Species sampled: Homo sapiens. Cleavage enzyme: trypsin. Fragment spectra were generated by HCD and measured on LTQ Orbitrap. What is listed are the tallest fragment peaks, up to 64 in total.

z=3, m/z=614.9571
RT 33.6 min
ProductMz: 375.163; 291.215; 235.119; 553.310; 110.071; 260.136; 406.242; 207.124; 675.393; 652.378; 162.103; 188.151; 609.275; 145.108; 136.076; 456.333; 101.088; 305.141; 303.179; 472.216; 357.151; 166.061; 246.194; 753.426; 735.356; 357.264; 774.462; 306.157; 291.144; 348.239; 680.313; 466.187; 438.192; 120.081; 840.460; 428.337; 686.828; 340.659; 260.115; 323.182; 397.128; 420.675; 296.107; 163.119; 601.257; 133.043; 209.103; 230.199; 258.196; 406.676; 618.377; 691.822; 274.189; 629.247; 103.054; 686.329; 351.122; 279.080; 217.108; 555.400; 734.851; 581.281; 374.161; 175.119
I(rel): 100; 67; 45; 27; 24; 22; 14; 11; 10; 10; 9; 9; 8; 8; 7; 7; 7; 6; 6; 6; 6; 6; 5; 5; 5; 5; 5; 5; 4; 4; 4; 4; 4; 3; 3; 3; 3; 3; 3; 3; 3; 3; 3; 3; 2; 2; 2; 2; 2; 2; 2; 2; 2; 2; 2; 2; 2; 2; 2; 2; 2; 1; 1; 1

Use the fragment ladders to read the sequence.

The precursor appears at m/z 614.9571 with charge 3+; its neutral mass is 1841.849 Da.

Here is the y series, read from the C-terminus and starting from water plus a proton (19.018):
y1 291.215: +272.197 = K(+144.10)
y2 406.242: +115.027 = D
y3 553.310: +147.068 = F
y4 652.378: +99.068 = V
y5 753.426: +101.048 = T
y6 840.460: +87.034 = S
Step from the final y ion to the whole peptide (MH+): 1002.40 = residues not identified by this step

b ions read from the N-terminal end; the starting point is a proton (1.007):
b1 260.136: +259.129 = D with the terminal +144.10
b2 375.163: +115.027 = D
b3 472.216: +97.053 = P
b4 609.275: +137.059 = H
b5 680.313: +71.038 = A

Given the precursor mass, the b ion at 680.313 and the y ion at 840.460 break bonds that are 323.09 apart: a gap, perhaps C(+57.02) + Y

These steps get as far as [iTRAQ4plex]-DDPHA<323.09>STVFDK[iTRAQ4plex], leaving the gaps open.

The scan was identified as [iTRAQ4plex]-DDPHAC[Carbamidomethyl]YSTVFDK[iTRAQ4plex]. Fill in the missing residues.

323.09 Da is C[Carbamidomethyl]Y, whose residues add up to 323.094.
Total: 1841.850 Da calculated, 1841.849 Da from the precursor.

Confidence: 99%
Fragment ions: 110.071 = imm H, 120.081 = imm F, 133.043 = imm C(cam), 136.076 = imm Y, 145.108 = tag ion, 207.124 = internal PH-CO, 209.103 = internal HA, 235.119 = internal PH, 260.136 = b1, 274.189 = y1-NH3, 291.215 = y1, 305.141 = b4(2+), 306.157 = internal PHA, 340.659 = b5(2+), 357.151 = b2-H2O, 375.163 = b2, 406.242 = y2, 420.675 = b6(2+), 466.187 = internal PHAC[Carbamidomethyl], 472.216 = b3, 553.310 = y3, 581.281 = a4, 609.275 = b4, 629.247 = internal PHAC[Carbamidomethyl]Y, 652.378 = y4, 680.313 = b5, 686.329 = y10(2+), 686.828 = y10(2+)+i, 734.851 = y11(2+), 753.426 = y5, 840.460 = y6